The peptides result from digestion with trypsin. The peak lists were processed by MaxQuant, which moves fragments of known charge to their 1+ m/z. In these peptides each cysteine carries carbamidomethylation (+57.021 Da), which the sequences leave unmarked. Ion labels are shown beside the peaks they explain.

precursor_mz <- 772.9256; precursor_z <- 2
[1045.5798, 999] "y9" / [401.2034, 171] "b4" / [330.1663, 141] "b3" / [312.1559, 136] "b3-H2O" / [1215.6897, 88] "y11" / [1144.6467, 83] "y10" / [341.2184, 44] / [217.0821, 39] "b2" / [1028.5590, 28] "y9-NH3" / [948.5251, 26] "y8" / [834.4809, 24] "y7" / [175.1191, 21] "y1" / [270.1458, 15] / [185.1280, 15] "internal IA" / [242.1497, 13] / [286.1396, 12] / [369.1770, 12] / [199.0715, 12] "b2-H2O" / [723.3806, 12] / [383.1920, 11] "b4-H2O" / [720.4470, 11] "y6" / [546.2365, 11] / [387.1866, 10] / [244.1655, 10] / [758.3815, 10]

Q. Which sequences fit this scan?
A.
- DTIAVPNNGYVIIR, probability 99%

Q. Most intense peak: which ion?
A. m/z 1045.5798 represents y9, namely the last 9 residues (PNNGYVIIR), charge 1+.

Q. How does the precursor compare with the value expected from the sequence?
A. Referenced to the computed m/z of 772.9252, the error is +0.5 ppm.

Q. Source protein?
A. SFRICE_005229 (SFRICE_005229, A0A2H1VVE5, Spodoptera frugiperda), residues 661 to 674 (shared; other genes: 1).

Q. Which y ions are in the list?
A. y1, y6, y7, y8, y9, y10 and y11.